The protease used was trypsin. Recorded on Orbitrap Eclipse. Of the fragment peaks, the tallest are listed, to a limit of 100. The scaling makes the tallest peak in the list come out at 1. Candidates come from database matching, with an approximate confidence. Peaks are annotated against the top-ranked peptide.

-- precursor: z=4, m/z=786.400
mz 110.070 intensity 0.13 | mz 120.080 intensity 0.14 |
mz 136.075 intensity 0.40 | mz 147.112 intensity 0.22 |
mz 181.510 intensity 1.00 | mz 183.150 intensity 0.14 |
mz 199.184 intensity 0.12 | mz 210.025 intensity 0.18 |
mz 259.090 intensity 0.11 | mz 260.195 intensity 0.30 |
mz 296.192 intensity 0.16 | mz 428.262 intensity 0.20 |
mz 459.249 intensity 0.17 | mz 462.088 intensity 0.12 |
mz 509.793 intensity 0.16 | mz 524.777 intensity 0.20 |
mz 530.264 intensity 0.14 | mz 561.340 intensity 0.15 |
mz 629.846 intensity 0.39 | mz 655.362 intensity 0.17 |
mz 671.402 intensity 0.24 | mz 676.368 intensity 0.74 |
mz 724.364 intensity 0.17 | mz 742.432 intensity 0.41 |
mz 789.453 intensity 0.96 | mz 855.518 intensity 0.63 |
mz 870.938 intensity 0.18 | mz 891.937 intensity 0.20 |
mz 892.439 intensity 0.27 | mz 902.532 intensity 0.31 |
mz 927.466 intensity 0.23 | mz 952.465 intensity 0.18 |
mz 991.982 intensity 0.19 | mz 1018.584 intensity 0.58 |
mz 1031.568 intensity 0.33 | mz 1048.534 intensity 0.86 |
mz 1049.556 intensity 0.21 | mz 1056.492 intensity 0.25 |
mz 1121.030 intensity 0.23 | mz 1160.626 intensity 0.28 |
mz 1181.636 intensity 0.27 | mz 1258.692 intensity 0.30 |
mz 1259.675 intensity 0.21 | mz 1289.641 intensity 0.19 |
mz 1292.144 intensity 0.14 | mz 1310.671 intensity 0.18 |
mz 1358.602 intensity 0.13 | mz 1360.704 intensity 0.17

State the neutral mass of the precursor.
It comes to 3141.571 Da, via (m/z − 1.00728) × 4.

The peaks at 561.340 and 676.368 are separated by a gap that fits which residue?
The gap is 115.028, which matches aspartate (D), residue mass 115.027.

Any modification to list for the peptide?
Nope.

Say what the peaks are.
147.112 [y_1 +K], 260.195 [y_2 +L], 561.340 [y_5 +MAV], 676.368 [y_6 +D], 789.453 [y_7 +L], 902.532 [y_8 +L], 1031.568 [y_9 +E], 1160.626 [y_10 +E], 1289.641 [y_11 +E], 1360.704 [y_12 +A], 459.249 [b_4], 671.402 [b_6 +LV], 742.432 [b_7 +A], 855.518 [b_8 +L], 428.262 [b_8^2+], 1018.584 [b_9 +Y], 509.793 [b_9^2+], 1181.636 [b_10 +Y], 655.362 [b_11^2+ +Q], 891.937 [b_15^2+], 927.466 [b_16^2+ +A], 991.982 [b_17^2+ +E], 1056.492 [b_18^2+ +E], 1121.030 [b_19^2+ +E], 259.090 [int. EE], 110.070 [immonium H], 136.075 [immonium Y], 892.439 [b_15^2+ isotope]

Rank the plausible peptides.
  LAHHLVALYYQSEEQAEEELLDMAVLK (high, 99%)